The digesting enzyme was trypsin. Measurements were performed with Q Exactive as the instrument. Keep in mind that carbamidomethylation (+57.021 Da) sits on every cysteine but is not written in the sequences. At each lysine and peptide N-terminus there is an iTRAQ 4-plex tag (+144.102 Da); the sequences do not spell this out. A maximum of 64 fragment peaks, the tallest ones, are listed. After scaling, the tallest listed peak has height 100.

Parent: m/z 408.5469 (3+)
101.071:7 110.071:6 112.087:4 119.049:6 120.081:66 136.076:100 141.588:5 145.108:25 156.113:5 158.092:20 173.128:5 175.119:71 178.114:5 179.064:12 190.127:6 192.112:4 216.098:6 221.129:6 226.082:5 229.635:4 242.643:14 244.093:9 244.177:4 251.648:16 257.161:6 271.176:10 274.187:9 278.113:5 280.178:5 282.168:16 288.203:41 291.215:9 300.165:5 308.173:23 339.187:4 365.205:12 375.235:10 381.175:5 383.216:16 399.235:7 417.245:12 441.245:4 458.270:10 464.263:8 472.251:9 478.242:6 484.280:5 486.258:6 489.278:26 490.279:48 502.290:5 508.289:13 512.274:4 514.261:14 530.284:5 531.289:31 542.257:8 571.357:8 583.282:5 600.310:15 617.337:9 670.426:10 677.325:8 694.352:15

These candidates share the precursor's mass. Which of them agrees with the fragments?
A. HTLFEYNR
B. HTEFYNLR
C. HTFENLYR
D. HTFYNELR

D fits best. Match counts for b and y ions: 5 for A, 6 for B, 7 for C and 10 for D.

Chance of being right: 0.99
What each peak is:
- imm. H, 110.071
- imm. R-NH3, 112.087
- imm. F, 120.081
- imm. Y, 136.076
- b1++, 141.588
- whole tag, 145.108
- y1-NH3, 158.092
- y1, 175.119
- b2++, 192.112
- int NE-CO, 216.098
- int NE-H2O, 226.082
- int NE, 244.093
- y2-NH3, 271.176
- int YN, 278.113
- b1, 282.168
- y2, 288.203
- b2-H2O, 365.205
- b2, 383.216
- y3-H2O, 399.235
- y3, 417.245
- a3, 502.290
- b3-H2O, 512.274
- y4-NH3, 514.261
- b3, 530.284
- y4, 531.289
- y5-NH3, 677.325
- y5, 694.352